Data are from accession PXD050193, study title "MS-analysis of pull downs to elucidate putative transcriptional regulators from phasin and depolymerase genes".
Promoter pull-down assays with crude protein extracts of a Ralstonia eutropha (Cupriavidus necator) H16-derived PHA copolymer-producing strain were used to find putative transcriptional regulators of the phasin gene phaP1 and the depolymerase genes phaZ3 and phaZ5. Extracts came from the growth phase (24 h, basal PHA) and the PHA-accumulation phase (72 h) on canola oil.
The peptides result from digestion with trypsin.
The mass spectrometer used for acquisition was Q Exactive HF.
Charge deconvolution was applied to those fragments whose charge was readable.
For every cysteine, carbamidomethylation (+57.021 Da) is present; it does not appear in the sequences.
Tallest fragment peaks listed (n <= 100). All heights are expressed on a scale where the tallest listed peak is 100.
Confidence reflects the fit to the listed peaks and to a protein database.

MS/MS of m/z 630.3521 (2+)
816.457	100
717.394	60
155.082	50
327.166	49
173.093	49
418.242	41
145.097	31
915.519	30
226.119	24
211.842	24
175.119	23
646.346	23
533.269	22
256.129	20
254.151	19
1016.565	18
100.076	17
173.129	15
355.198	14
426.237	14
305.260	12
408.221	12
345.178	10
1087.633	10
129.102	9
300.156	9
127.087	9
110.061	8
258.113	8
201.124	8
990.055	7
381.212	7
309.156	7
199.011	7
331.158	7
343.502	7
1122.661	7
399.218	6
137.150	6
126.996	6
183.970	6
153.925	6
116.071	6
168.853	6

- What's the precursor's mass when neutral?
  1258.690 Da, found by subtracting 1.00728 from the m/z and multiplying the difference by 2.

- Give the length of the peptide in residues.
  13 amino acid residues.

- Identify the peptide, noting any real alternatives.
    ATATVVAIDAATR (0.99)

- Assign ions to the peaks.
  816.457 is y8, 717.394 is y7, 155.082 is b2-H2O, 327.166 is b4-H2O, 173.093 is b2, 418.242 is y4, 145.097 is a2, 915.519 is y9, 226.119 is b3-H2O, 175.119 is y1, 646.346 is y6, 533.269 is y5, 1016.565 is y10, 173.129 is int(TV-CO), 426.237 is b5-H2O, 345.178 is b4, 300.156 is int(AID), 201.124 is int(TV)

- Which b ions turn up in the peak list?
  b2 and b4.